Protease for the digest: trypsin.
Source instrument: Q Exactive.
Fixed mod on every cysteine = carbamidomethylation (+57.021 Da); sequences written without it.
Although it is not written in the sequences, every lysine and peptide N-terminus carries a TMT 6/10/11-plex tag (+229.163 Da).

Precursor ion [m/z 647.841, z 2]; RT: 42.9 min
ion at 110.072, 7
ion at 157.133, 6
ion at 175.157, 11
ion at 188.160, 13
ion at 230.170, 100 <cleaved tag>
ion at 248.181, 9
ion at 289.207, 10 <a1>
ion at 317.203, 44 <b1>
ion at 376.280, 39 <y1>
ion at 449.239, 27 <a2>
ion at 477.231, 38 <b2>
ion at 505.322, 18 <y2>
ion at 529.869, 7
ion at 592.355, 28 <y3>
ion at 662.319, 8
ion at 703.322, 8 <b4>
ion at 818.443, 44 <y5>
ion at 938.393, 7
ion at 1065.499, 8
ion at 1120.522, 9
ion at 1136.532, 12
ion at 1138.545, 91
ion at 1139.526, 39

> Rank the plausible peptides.
SCPESEK
ID confidence: very high

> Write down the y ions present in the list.
y1, y2, y3 and y5.

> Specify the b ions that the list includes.
b1, b2 and b4.